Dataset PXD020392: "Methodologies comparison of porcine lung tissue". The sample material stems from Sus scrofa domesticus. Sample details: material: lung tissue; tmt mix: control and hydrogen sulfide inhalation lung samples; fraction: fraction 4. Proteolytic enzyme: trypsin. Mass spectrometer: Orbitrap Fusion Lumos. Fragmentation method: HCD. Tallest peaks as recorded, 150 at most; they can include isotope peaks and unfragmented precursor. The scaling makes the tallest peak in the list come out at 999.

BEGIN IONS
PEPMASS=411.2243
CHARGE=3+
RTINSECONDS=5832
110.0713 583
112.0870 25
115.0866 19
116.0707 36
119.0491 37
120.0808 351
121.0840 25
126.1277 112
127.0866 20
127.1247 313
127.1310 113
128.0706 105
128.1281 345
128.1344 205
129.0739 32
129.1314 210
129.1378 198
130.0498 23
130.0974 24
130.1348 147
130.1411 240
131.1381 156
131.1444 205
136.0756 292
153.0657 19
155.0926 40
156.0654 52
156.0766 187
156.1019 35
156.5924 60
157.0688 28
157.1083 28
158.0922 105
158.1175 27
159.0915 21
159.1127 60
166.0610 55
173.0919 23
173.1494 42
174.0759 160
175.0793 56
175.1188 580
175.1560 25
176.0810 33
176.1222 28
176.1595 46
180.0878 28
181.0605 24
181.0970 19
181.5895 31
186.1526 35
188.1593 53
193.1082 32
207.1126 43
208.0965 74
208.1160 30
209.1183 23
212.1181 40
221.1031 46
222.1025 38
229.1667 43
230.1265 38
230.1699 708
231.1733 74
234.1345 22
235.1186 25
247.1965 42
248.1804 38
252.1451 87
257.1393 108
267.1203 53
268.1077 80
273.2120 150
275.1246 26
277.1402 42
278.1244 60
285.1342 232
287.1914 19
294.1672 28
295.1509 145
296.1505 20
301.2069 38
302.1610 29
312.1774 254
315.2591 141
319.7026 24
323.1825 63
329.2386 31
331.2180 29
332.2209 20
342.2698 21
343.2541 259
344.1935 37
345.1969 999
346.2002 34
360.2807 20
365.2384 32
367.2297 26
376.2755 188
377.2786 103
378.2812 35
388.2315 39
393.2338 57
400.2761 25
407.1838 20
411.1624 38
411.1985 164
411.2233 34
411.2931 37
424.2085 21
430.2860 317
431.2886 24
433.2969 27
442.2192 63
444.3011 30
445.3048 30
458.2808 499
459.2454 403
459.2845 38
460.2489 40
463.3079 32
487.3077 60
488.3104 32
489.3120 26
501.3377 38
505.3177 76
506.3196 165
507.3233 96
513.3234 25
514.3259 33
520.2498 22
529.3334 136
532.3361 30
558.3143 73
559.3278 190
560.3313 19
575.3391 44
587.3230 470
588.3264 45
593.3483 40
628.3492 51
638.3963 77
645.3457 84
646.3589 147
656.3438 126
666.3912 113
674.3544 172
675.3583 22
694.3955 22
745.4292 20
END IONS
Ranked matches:
* (tmt)-DLESVFHR (0.99)
Mods: a TMT 6/10/11-plex tag on the N-terminus | Chemical formula: C52[13C]4H87N14[15N]O16 | Theoretical neutral mass: 1230.6560 Da | Mass error: -4.0 ppm | Share of listed intensity explained: 63% | Backbone bonds with an ion: 7 of 7 | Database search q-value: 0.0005 | Measured neutral mass: 1230.651 Da | Order taken from the database: none
Marked peaks:
H immonium: 110.0713
R-NH3 immonium: 112.0870
F immonium: 120.0808
F immonium iso1: 121.0840
reporter: 126.1277
reporter: 127.1247
reporter: 127.1310
reporter: 128.1281
reporter: 128.1344
reporter: 129.1314
reporter: 129.1378
reporter: 130.1348
reporter: 130.1411
reporter: 131.1381
reporter: 131.1444
y2++: 156.5924
y1-H2O: 157.1083
y1-NH3: 158.0922
y1: 175.1188
y1 iso1: 176.1222
y3++: 230.1265
cleaved tag: 230.1699
cleaved tag iso1: 231.1733
FH-CO internal: 257.1393
FH internal: 285.1342
y2-H2O: 294.1672
y2-NH3: 295.1509
y2: 312.1774
b1: 345.1969
b1 iso1: 346.2002
precursor+++: 411.2233
a2: 430.2860
a2 iso1: 431.2886
y3-NH3: 442.2192
b2: 458.2808
y3: 459.2454
b2 iso1: 459.2845
y3 iso1: 460.2489
y4: 558.3143
a3: 559.3278
a3 iso1: 560.3313
b3: 587.3230
b3 iso1: 588.3264
y5: 645.3457
a4: 646.3589
b4-H2O: 656.3438
b4: 674.3544
b4 iso1: 675.3583